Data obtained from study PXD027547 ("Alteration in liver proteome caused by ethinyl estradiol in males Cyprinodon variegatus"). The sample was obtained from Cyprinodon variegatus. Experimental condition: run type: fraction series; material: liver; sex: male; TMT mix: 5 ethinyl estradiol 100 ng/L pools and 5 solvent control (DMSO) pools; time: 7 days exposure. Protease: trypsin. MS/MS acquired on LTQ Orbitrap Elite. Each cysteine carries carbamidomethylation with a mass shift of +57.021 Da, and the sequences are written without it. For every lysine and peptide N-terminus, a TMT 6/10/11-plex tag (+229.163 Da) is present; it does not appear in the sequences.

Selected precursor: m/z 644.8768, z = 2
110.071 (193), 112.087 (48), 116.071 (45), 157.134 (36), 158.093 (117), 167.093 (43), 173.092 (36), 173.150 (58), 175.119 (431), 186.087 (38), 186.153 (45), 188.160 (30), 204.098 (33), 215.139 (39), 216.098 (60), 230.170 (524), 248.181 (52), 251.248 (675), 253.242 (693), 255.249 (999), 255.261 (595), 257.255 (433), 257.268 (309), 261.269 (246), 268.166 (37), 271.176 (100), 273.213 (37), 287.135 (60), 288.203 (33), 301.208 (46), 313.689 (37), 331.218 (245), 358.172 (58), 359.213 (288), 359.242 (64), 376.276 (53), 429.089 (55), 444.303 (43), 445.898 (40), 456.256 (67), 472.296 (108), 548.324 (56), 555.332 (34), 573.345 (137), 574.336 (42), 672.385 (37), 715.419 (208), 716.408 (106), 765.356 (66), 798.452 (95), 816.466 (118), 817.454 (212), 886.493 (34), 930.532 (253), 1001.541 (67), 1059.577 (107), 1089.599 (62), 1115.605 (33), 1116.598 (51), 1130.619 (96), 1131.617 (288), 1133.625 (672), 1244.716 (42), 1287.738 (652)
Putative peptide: ELTAATNALR - confident
Chemical formula: C52[13C]4H98N15[15N]O18; Monoisotopic mass: 1287.7350 Da; Precursor mass error: +3.2 ppm; Intensity explained: 33%; Precursor neutral mass: 1287.739 Da
Annotated peaks: 112.087 = immonium R-NH3, 158.093 = y1-NH3, 175.119 = y1, 230.170 = intact tag, 271.176 = y2-NH3, 287.135 = internal ATN, 288.203 = y2, 331.218 = a1, 358.172 = internal AATN, 359.213 = b1, 359.242 = y3, 444.303 = a2, 456.256 = y4-NH3, 472.296 = b2, 555.332 = b3-H2O, 573.345 = b3, 574.336 = y5, 715.419 = b5, 716.408 = y7, 798.452 = b6-H2O, 816.466 = b6, 817.454 = y8, 930.532 = y9, 1001.541 = b8